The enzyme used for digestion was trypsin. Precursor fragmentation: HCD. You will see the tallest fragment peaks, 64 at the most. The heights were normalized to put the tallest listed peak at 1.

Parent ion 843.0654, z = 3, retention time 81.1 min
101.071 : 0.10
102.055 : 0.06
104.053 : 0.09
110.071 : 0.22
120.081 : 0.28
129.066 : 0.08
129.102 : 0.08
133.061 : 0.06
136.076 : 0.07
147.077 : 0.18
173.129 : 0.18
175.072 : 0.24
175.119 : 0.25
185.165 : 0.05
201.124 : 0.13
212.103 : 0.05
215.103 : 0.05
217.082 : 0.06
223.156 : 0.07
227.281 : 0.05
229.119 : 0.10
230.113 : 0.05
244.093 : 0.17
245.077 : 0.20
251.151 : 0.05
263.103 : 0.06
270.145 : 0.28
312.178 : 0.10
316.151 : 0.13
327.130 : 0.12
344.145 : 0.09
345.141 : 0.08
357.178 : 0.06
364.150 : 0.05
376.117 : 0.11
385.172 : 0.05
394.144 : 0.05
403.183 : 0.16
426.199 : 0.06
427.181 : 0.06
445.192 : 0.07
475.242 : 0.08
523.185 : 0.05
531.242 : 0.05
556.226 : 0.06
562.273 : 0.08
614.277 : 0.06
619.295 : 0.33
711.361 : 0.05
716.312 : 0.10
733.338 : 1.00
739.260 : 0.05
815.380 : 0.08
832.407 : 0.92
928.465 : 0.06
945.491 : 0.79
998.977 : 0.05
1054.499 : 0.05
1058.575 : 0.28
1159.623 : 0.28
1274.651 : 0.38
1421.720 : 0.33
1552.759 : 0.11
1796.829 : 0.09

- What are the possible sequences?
  SSLDQTVDEMFDTLLVNGSYHR (99%)

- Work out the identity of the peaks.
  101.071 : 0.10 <Q immonium>
102.055 : 0.06 <E immonium>
104.053 : 0.09 <M immonium>
110.071 : 0.22 <H immonium>
120.081 : 0.28 <F immonium>
129.066 : 0.08 <?>
129.102 : 0.08 <?>
133.061 : 0.06 <?>
136.076 : 0.07 <Y immonium>
147.077 : 0.18 <a2>
173.129 : 0.18 <internal SL-CO>
175.072 : 0.24 <b2>
175.119 : 0.25 <y1>
185.165 : 0.05 <?>
201.124 : 0.13 <internal SL>
212.103 : 0.05 <internal QT-H2O>
215.103 : 0.05 <internal VD>
217.082 : 0.06 <internal DT>
223.156 : 0.07 <?>
227.281 : 0.05 <?>
229.119 : 0.10 <internal LD>
230.113 : 0.05 <internal QT>
244.093 : 0.17 <internal DQ>
245.077 : 0.20 <internal DE>
251.151 : 0.05 <?>
263.103 : 0.06 <internal FD>
270.145 : 0.28 <b3-H2O>
312.178 : 0.10 <y2>
316.151 : 0.13 <internal SLD>
327.130 : 0.12 <internal DQT-H2O>
344.145 : 0.09 <internal VDE>
345.141 : 0.08 <internal DQT>
357.178 : 0.06 <internal LDQ>
364.150 : 0.05 <internal FDT>
376.117 : 0.11 <internal DEM>
385.172 : 0.05 <b4-H2O>
394.144 : 0.05 <internal MFD>
403.183 : 0.16 <b4>
426.199 : 0.06 <?>
427.181 : 0.06 <?>
445.192 : 0.07 <internal TVDE>
475.242 : 0.08 <y3>
523.185 : 0.05 <internal DEMF>
531.242 : 0.05 <b5>
556.226 : 0.06 <?>
562.273 : 0.08 <y4>
614.277 : 0.06 <b6-H2O>
619.295 : 0.33 <y5>
711.361 : 0.05 <y12++>
716.312 : 0.10 <y6-NH3>
733.338 : 1.00 <y6>
739.260 : 0.05 <?>
815.380 : 0.08 <y7-NH3>
832.407 : 0.92 <y7>
928.465 : 0.06 <y8-NH3>
945.491 : 0.79 <y8>
998.977 : 0.05 <y17++>
1054.499 : 0.05 <y18-NH3++>
1058.575 : 0.28 <y9>
1159.623 : 0.28 <y10>
1274.651 : 0.38 <y11>
1421.720 : 0.33 <y12>
1552.759 : 0.11 <y13>
1796.829 : 0.09 <y15>

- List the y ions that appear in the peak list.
  y1, y2, y3, y4, y5, y6, y7, y8, y9, y10, y11, y12, y13, y15 and y17.

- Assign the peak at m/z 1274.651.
  The peak at m/z 1274.651 is y11: the last 11 residues (DTLLVNGSYHR), charge 1+.

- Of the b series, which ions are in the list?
  b2, b4 and b5.